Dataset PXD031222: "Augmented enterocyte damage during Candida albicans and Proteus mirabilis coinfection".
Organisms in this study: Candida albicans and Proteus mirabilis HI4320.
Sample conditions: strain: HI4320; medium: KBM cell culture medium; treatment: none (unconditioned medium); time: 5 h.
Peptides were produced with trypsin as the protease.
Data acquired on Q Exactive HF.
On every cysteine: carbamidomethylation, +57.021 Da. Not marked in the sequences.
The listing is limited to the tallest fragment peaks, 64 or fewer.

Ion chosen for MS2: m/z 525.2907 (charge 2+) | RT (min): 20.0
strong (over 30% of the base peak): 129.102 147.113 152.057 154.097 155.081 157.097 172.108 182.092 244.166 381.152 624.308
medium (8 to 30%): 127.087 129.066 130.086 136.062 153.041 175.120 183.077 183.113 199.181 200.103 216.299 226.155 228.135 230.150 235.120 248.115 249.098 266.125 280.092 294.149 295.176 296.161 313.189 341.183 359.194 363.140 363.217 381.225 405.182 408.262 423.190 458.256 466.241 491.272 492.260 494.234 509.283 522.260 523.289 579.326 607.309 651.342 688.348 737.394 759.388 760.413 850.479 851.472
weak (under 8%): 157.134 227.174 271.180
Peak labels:
ion	m/z
y2	244.166
y1-H2O	129.102
b2-H2O	182.092
y5	624.308
internal DQH	381.152
a2	172.108
y1	147.113
b3-H2O	295.176
y6	737.394
b5-H2O	523.289
y4	509.283
y1-NH3	130.086
b2	200.103
b3-NH3	296.161
b6-H2O	651.342
y3	381.225
y4-NH3	492.260
y2-H2O	226.155
internal IDQH	494.234
b3	313.189
y7	850.479
y4-H2O	491.272
b4-H2O	408.262
b2-NH3	183.077
y3-H2O	363.217
Best candidate: QALIDQHPK
ID confidence: 99%
Modifications: none
Elemental formula: C46H76N14O14
Calculated monoisotopic mass: 1048.5665 Da
Intensity explained: 50%
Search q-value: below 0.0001
From protein: Proline/betaine transporter (MFS-family transporter) (proP, B4F186)
Position in protein: 490-498
Measured neutral mass: 1048.567 Da
Order not shown by the fragments: Q1-A2